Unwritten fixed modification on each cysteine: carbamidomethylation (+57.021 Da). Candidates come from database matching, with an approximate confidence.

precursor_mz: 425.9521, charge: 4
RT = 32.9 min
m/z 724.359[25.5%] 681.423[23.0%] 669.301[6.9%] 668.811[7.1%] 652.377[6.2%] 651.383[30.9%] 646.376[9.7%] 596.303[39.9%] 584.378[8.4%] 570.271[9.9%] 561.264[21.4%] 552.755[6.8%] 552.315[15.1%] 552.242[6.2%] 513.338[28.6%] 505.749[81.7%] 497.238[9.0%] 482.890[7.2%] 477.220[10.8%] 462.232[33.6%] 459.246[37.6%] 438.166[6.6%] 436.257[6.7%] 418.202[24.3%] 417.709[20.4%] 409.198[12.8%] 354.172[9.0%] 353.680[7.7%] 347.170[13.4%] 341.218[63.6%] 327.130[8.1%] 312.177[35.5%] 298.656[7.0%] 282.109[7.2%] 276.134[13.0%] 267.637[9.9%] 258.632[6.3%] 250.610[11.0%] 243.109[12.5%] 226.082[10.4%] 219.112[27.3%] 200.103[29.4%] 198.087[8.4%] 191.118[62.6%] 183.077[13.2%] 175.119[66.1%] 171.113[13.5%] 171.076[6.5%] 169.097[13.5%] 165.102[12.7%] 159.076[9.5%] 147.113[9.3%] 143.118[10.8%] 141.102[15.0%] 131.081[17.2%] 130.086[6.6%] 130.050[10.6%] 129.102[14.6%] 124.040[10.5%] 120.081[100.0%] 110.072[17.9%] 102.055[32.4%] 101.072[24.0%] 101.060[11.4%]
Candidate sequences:
* AFQNTESAQQHFHR: 0.99
Modifications: none | Calculated mass: 1699.7815 Da | Matched intensity: 62% | Bonds covered: 10 of 13 | Precursor neutral mass: 1699.779 Da | Residues whose order the peaks leave open: A1-F2, N4-T5, A8-Q9
Matched peaks:
mz,ion
101.072,immonium Q
102.055,immonium E
110.072,immonium H
120.081,immonium F
131.081,internal SA-CO
159.076,internal SA
175.119,y(1)
191.118,a(2)
200.103,internal AQ
219.112,b(2)
243.109,internal QN
276.134,internal FQ
298.656,y(4)^2
312.177,y(2)
347.170,b(3)
354.172,y(5)-NH3^2
418.202,y(6)-NH3^2
459.246,y(3)
462.232,y(7)^2
497.238,y(8)-NH3^2
505.749,y(8)^2
561.264,y(9)-H2O^2
570.271,y(9)^2
596.303,y(4)
668.811,y(11)-H2O^2
669.301,y(11)-NH3^2
724.359,y(5)

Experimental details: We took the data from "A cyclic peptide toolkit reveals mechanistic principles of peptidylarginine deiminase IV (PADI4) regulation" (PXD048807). The analysed material came from Mus musculus. Sample conditions: strain: E14 mouse embryonic stem cells; material: cell lysate; genotype: stable expression of human PADI4; extract: cyclic peptide pull-down. For digestion, trypsin was used. Recorded with HCD fragmentation (instrument: Q Exactive).